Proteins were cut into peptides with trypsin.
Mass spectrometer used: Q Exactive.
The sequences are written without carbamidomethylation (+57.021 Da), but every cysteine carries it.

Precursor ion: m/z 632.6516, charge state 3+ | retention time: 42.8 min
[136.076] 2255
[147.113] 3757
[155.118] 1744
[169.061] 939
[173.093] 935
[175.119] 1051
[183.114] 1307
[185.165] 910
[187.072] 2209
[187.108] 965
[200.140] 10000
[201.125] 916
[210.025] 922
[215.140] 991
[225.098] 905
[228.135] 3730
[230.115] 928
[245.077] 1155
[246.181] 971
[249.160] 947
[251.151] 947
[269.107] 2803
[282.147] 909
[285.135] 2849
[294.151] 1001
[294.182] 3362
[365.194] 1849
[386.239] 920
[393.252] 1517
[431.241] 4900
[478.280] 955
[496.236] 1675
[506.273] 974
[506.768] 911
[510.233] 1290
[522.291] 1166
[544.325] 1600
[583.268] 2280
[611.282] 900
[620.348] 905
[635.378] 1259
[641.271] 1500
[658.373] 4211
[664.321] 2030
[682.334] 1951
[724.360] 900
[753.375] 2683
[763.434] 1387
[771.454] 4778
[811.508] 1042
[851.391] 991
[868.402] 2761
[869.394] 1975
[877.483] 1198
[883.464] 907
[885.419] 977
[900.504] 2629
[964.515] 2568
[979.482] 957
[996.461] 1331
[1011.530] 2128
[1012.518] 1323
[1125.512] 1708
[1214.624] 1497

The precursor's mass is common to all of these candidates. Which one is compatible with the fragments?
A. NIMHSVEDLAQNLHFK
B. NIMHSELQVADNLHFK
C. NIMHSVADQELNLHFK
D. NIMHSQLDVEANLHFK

C (NIMHSVADQELNLHFK).

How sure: 0.99
Peak annotations: 147.113 = y1, 187.108 = internal SV, 200.140 = a2, 225.098 = internal HS, 228.135 = b2, 251.151 = internal LH, 269.107 = internal MH, 285.135 = internal HF, 294.182 = y2, 365.194 = internal NLH, 431.241 = y3, 478.280 = internal LNLH, 496.236 = b4, 506.273 = y8-NH3++, 544.325 = y4, 583.268 = b5, 611.282 = b11-NH3++, 658.373 = y5, 664.321 = b6-H2O, 682.334 = b6, 724.360 = b13-H2O++, 753.375 = b7, 771.454 = y6, 868.402 = b8, 883.464 = y7-NH3, 900.504 = y7, 996.461 = b9, 1011.530 = y8-NH3, 1125.512 = b10, 1214.624 = y10
Probably co-isolated: EGLSNQLEFVK/2 at m/z 632.33, with 187.072 = b2, 246.181 = y2, 393.252 = y3, 522.291 = y4, 635.378 = y5, 763.434 = y6, 877.483 = y7, 964.515 = y8